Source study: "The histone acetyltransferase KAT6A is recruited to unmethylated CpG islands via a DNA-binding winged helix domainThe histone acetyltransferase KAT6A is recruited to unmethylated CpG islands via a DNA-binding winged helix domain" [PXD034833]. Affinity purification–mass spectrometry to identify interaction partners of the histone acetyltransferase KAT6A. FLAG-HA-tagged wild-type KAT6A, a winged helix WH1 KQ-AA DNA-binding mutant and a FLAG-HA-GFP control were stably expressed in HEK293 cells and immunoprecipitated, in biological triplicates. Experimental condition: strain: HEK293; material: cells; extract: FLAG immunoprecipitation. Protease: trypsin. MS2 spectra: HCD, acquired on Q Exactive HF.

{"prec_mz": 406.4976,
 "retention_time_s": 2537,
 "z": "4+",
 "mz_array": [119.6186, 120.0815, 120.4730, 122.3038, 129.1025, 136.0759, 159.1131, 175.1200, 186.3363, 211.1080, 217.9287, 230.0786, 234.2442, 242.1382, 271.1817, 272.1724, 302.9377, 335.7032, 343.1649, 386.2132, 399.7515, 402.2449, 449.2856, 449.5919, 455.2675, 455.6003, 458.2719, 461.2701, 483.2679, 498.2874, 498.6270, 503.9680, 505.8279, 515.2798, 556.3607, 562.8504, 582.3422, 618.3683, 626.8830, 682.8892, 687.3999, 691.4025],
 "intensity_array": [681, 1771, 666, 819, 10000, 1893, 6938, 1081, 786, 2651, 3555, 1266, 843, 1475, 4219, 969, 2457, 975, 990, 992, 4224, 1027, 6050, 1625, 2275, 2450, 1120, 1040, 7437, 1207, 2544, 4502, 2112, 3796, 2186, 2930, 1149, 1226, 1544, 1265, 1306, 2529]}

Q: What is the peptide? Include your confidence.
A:
1. LKEQNLVKELRPR (99%)

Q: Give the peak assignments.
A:
- y1 +R, 175.1200
- y2 +P, 272.1724
- y4++ +LR, 271.1817
- y5++ +E, 335.7032
- y6++ +K, 399.7515
- y7++ +V, 449.2856
- y8++ +L, 505.8279
- y9++ +N, 562.8504
- y10++ +Q, 626.8830
- y11++ +E, 691.4025
- y11+++, 461.2701
- y12+++ +K, 503.9680
- y10-NH3++, 618.3683
- y11-NH3++, 682.8892
- precursor-NH3++++, 402.2449